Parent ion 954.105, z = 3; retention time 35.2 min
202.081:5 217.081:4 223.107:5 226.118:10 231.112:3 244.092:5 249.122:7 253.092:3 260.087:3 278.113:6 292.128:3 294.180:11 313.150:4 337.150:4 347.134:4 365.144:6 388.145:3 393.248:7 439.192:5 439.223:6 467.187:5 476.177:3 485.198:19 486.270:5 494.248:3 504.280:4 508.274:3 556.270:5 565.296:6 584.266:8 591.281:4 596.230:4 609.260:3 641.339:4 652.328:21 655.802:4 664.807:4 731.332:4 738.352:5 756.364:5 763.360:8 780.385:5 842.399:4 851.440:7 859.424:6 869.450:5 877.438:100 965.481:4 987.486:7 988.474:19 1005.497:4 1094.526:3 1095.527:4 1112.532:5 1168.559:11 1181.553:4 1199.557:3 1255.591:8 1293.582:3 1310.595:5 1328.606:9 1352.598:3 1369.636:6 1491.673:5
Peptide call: EFKVHDINESEYNSYQPQSGDVFK
Confidence: 0.99
Other contenders: none close
Modifications: none; Bonds covered: 18 of 23; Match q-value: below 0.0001; From protein: Polysaccharide export protein (Fjoh_0353, A5FN31); Residues: 368-391; Protein's organism: Flavobacterium johnsoniae; Precursor neutral mass: 2859.293 Da
Matched peaks:
202.081  internal NS
217.081  internal ES
226.118  internal QP
244.092  internal NE
249.122  a2
253.092  internal HD
260.087  internal SGD
278.113  internal YN
292.128  internal YQ
294.180  y2
313.150  internal PQS
347.134  internal YNS-18
365.144  internal YNS
388.145  internal QSGD
393.248  y3
439.223  y8^2
485.198  internal PQSGD
486.270  b4-18
494.248  y9-18^2
504.280  b4
508.274  y4
565.296  y5
584.266  internal PQSGDV
591.281  b10-18^2
641.339  b5
652.328  y6
655.802  b11-18^2
664.807  b11^2
738.352  b6-18
756.364  b6
763.360  y7-17
780.385  y7
851.440  b7-18
859.424  y8-18
869.450  b7
877.438  y8
965.481  b8-18
987.486  y9-18
988.474  y9-17
1005.497  y9
1094.526  b9-18
1095.527  b9-18 M+1
1112.532  b9
1168.559  y10
1181.553  b10-18
1199.557  b10
1255.591  y11
1310.595  b11-18
1328.606  b11
1352.598  y12-17
1369.636  y12
1491.673  b12

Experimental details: Taxon: Flavobacterium johnsoniae UW101. Experimental condition: strain: UW101; extract: SDS-PAGE gel bands, trypsin digest. The enzyme used for digestion was trypsin. Spectrometer: Orbitrap Fusion Lumos.